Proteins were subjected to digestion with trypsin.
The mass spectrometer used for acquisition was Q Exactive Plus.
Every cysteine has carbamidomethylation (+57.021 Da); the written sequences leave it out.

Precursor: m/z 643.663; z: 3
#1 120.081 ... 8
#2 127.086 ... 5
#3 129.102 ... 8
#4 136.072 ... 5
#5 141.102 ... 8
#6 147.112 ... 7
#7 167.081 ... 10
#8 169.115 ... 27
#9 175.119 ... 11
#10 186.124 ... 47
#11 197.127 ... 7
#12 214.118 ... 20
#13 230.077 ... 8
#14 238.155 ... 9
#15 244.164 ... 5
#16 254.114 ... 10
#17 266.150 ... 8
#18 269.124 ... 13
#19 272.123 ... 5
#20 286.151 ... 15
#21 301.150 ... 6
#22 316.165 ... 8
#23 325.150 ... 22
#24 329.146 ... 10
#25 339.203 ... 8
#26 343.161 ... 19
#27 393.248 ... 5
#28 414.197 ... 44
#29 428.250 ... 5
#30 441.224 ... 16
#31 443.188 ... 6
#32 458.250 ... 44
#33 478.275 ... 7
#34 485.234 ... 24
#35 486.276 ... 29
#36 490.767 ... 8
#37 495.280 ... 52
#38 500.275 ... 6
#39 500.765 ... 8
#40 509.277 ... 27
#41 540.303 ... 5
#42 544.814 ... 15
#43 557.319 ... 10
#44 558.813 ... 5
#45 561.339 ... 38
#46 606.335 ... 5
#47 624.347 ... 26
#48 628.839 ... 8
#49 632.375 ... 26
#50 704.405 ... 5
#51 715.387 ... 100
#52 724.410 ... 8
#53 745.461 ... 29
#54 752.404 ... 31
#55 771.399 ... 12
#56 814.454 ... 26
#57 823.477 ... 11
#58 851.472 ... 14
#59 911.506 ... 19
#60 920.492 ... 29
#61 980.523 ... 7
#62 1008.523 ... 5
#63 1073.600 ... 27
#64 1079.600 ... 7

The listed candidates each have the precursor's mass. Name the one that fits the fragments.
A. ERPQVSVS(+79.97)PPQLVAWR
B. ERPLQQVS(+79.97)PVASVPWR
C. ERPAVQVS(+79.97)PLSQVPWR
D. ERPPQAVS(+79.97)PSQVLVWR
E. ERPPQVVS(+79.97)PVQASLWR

Choice B, ERPLQQVS(+79.97)PVASVPWR. Matches among the b and y ions: 2 for A, 10 for B, 4 for C, 2 for D and 2 for E.

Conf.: very strong, 99%
Assignments: 175.119 = y1+, 458.250 = y3+, 557.319 = y4+, 715.387 = y6+, 814.454 = y7+, 911.506 = y8+, 286.151 = b2+, 624.347 = b5+, 752.404 = b6+, 851.472 = b7+, 441.224 = y3-NH3+, 980.523 = y9-H3PO4+, 490.767 = y9-H3PO4++, 1079.600 = y10-H3PO4+, 269.124 = b2-NH3+, 478.275 = b4-H2O+, 606.335 = b5-H2O+, 920.492 = b8-H3PO4+, 509.277 = b9-H3PO4++, 558.813 = b10-H3PO4++, 724.410 = a6+, 823.477 = a7+, 197.127 = int(PV), 339.203 = int(PLQ)